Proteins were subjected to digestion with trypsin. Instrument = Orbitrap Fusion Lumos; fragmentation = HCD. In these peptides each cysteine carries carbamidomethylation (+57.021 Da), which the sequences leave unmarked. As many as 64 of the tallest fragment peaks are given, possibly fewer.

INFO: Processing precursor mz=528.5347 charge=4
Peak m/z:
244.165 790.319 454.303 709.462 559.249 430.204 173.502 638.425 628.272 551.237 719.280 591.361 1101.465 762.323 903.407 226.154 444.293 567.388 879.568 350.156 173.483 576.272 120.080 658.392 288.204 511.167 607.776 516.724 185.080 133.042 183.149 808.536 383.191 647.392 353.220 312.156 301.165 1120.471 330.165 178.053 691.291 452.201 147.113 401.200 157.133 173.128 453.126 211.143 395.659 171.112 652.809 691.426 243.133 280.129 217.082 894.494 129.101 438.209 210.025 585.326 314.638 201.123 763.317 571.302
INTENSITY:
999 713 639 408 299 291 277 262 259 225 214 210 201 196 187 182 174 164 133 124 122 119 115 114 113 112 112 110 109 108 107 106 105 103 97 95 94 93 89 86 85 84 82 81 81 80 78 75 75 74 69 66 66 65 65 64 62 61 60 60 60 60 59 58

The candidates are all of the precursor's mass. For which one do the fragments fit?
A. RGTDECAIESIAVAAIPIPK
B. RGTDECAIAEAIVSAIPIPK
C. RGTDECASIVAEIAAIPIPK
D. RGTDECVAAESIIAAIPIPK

A, which is RGTDECAIESIAVAAIPIPK. Matching the b and y ions to the spectrum gives 17 for A, 13 for B, 12 for C and 11 for D.

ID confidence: confident, 99%
Identified fragments:
147.113,y1
244.165,y2
454.303,y4
567.388,y5
638.425,y6
709.462,y7
808.536,y8
879.568,y9
430.204,b4
559.249,b5
280.129,b5 2+
719.280,b6
790.319,b7
395.659,b7 2+
903.407,b8
452.201,b8 2+
516.724,b9 2+
129.101,y1-H2O
226.154,y2-H2O
1101.465,b10-H2O
551.237,b10-H2O 2+
607.776,b11-H2O 2+
762.323,a7
171.112,int AV
173.128,int SI-CO
183.149,int IP-CO
201.123,int SI
211.143,int IP
217.082,int TD
243.133,int IE
312.156,int IES-H2O
330.165,int IES
353.220,int AAIP
133.042,imm. C(cam)